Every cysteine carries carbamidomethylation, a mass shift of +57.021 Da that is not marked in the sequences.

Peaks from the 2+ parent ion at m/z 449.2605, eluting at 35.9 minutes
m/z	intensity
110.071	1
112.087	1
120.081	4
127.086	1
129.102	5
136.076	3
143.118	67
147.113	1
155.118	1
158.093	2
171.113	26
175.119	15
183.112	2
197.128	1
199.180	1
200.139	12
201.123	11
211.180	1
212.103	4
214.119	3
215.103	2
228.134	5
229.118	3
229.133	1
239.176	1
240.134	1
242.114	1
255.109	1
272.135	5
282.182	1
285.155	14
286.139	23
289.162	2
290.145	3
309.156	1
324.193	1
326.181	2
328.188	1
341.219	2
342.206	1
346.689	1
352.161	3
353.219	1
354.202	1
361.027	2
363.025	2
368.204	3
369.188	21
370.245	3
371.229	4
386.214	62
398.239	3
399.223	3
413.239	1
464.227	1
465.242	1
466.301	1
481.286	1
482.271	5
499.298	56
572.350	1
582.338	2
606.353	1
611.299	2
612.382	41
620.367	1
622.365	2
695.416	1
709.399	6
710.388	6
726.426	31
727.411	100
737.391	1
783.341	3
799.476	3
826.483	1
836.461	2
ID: AVN[Deamidated]ILPNR
Est. probability: 0.99
Close rivals: none found
Cleavages seen: 7 of 7
Protein match: WD repeat-containing protein 55 (WDR55, Q9H6Y2)
Protein's organism: Homo sapiens
Neutral mass: 896.506 Da
Order taken from the database: none
Peak identities: 112.087 [Imm-R-NH3], 143.118 [a2], 158.093 [y1-NH3], 171.113 [b2], 175.119 [y1], 201.123 [int N[Deamidated]I-CO], 212.103 [int PN], 215.103 [int VN[Deamidated]], 229.118 [int N[Deamidated]I], 272.135 [y2-NH3], 286.139 [b3], 289.162 [y2], 328.188 [int VN[Deamidated]I], 368.204 [y3-H2O], 369.188 [y3-NH3], 371.229 [a4], 386.214 [y3], 399.223 [b4], 481.286 [y4-H2O], 482.271 [y4-NH3], 499.298 [y4], 612.382 [y5], 710.388 [y6-NH3], 727.411 [y6], 826.483 [y7]

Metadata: The analysed material came from Homo sapiens. Protease for the digest: trypsin. Precursors were fragmented using HCD.